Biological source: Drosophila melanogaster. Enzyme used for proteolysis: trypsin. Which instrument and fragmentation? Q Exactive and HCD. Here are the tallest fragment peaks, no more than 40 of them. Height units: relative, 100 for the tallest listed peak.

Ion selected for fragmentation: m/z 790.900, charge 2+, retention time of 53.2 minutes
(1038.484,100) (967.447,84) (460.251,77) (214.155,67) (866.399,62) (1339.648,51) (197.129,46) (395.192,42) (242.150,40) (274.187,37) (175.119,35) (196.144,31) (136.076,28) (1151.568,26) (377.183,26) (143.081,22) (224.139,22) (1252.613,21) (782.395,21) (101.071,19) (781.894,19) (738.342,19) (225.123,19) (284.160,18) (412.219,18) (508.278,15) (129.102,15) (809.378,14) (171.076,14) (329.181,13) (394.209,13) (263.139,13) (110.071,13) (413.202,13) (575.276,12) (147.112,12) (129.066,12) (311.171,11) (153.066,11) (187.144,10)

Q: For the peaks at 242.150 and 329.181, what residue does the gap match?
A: Measured gap 87.031 versus residue mass 87.032: a match to serine (S).

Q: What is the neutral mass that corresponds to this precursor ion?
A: The neutral mass is 1579.785 Da, from (m/z − 1.00728) × 2.

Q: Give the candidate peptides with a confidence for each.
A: QLSTLATGAYDGEVR
ID confidence: very strong

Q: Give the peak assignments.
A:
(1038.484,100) [y10] (967.447,84) [y9] (460.251,77) [y4] (214.155,67) [a2] (866.399,62) [y8] (1339.648,51) [y13] (197.129,46) [?] (395.192,42) [?] (242.150,40) [b2] (274.187,37) [y2] (175.119,35) [y1] (196.144,31) [?] (136.076,28) [imm Y] (1151.568,26) [y11] (377.183,26) [?] (143.081,22) [?] (224.139,22) [b2-H2O] (1252.613,21) [y12] (782.395,21) [prec-H2O++ isotope] (101.071,19) [a1] (781.894,19) [prec-H2O++] (738.342,19) [y6] (225.123,19) [b2-NH3] (284.160,18) [?] (412.219,18) [b4-H2O] (508.278,15) [?] (129.102,15) [?] (809.378,14) [y7] (171.076,14) [?] (329.181,13) [b3] (394.209,13) [?] (263.139,13) [?] (110.071,13) [?] (413.202,13) [b4-NH3] (575.276,12) [y5] (147.112,12) [?] (129.066,12) [internal-GA] (311.171,11) [b3-H2O] (153.066,11) [?] (187.144,10) [?]

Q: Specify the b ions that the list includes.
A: b2 and b3.